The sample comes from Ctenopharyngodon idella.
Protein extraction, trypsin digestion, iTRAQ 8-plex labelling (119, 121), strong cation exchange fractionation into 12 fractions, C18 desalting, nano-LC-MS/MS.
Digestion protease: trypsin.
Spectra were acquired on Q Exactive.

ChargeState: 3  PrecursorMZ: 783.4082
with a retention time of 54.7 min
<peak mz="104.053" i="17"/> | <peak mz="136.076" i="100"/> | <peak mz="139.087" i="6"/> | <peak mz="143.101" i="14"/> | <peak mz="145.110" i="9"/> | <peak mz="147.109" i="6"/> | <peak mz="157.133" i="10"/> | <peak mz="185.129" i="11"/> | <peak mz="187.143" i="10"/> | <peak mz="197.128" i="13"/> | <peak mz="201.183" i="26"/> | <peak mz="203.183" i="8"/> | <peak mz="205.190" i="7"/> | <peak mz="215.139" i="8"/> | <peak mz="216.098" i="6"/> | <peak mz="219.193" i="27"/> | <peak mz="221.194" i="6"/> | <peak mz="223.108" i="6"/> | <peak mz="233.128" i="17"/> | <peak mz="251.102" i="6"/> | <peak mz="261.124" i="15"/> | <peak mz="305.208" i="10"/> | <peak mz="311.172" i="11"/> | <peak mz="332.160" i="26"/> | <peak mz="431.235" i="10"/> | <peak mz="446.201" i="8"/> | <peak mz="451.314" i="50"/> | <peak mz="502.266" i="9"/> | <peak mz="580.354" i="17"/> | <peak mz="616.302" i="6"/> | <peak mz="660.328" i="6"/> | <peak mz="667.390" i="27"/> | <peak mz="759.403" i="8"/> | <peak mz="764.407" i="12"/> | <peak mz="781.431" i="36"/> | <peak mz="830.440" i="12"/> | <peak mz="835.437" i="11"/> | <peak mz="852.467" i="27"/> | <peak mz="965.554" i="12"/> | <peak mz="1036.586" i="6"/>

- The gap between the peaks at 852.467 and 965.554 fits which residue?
  The residue matching the gap of 113.087 is leucine or isoleucine (L/I), residue mass 113.084.

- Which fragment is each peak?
  451.314,y1 +K[iTRAQ8plex]
580.354,y2 +E
667.390,y3 +S
781.431,y4 +N
852.467,y5 +A
965.554,y6 +L
1036.586,y7 +A
215.139,b2 +LT
660.328,b6
759.403,b7 +V
830.440,b8 +A
764.407,y4-NH3
835.437,y5-NH3
197.128,b2-H2O
311.172,b3-H2O
187.143,a2
216.098,int. TN
223.108,int. SY-CO
233.128,int. PY-CO
251.102,int. SY
261.124,int. PY
332.160,int. PYA
446.201,int. NPYA
502.266,int. PYAVA
104.053,Imm-M
136.076,Imm-Y

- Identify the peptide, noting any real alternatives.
  LTNPYAVAMTSYALANSEK[iTRAQ8plex], 0.99

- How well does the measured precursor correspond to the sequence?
  The error is -0.4 ppm relative to the theoretical m/z of 783.4085.

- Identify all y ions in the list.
  y1, y2, y3, y4, y5, y6 and y7.

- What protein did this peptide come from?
  Complement C3 (Q6UAQ6), residues 1160 to 1178.

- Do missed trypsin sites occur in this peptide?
  None present.